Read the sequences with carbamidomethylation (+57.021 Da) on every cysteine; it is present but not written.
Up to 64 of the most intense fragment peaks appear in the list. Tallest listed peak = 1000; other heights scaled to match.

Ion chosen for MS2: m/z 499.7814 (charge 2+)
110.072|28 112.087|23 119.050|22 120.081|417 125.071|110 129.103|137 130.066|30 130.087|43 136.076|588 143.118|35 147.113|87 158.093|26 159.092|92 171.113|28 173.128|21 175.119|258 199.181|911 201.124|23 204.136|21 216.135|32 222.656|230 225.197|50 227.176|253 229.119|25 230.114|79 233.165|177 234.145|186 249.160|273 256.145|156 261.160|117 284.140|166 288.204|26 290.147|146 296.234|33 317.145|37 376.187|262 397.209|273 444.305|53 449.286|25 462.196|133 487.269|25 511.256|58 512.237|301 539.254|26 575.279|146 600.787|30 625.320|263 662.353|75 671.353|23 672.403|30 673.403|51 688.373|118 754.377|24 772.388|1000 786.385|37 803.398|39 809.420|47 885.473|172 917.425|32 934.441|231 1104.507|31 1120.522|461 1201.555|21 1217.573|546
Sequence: LLFLDYSK
Assignment confidence: very high, 99%
Mods: none; Calculated mass: 997.5484 Da; Mass error: -0.2 ppm; Cleavages seen: 7 of 7; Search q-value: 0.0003; Protein match: Uncharacterized protein (Tb11.47.0007, Q387B0); Position in protein: 419-426; Protein's organism: Trypanosoma brucei; Observed mass: 997.548 Da; Residues the ladder does not order: none
Peak identities:
120.081	imm(F)
129.103	y1-H2O
130.087	y1-NH3
136.076	imm(Y)
147.113	y1
199.181	a2
201.124	int LD-CO
216.135	y2-H2O
227.176	b2
229.119	int LD
233.165	int LF-CO
234.145	y2
261.160	int LF
376.187	int FLD
397.209	y3
512.237	y4
539.254	int FLDY
625.320	y5
754.377	y6-H2O
772.388	y6
885.473	y7

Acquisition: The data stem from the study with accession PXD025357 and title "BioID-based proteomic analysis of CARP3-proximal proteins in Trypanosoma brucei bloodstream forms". Organism of origin: Trypanosoma brucei. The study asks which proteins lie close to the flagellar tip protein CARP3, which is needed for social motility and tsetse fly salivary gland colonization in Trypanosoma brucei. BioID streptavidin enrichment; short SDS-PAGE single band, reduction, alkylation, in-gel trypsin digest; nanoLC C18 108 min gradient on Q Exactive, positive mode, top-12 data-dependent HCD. The protein sample was treated with trypsin for digestion. The instrument used was Q Exactive. Fragments with a clear isotope pattern were recalculated as singly charged ions.